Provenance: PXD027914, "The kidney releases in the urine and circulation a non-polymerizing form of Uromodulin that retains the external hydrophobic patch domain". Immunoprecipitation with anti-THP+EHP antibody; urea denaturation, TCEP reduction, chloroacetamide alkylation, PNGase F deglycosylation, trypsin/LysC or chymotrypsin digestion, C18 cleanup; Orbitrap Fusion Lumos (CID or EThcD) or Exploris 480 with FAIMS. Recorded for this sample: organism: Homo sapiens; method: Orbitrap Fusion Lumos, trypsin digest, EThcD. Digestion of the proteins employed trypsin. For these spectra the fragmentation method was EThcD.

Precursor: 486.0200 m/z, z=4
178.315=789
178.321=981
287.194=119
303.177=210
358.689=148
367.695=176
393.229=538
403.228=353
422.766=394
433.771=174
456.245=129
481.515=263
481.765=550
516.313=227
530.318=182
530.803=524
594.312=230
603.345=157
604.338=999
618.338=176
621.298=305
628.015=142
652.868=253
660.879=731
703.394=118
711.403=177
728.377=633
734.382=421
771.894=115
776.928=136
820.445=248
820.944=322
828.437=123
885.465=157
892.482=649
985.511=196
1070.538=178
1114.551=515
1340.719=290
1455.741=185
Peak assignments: 422.766 y7^2 | 530.803 y9^2 | 604.338 y10^2 | 403.228 y10^3 | 660.879 y11^2 | 711.403 y12^2 | 287.194 z2 | 652.868 z11^2 | 703.394 z12^2 | 776.928 z13^2 | 820.445 z14^2 | 621.298 b5 | 734.382 b6 | 367.695 b6^2 | 303.177 c2 | 985.511 c8 | 1114.551 c9 | 1340.719 c11 | 1455.741 c12 | 728.377 c12^2 | 771.894 c13^2 | 828.437 c14^2 | 892.482 c15^2 | 603.345 z5+H | 358.689 b6-H2O^2 | 481.515 parent-H2O^4 | 481.765 parent-NH3^4 | 820.944 z14^2 13C
Top hit: RESFTLFSELLDSIKR
Match probability: 90%
Monoisotopic mass: 1940.0367 Da; Share of listed intensity explained: 70%; Bonds covered: 13 of 15; Observed mass: 1940.051 Da; Residues whose order the peaks leave open: R1-E2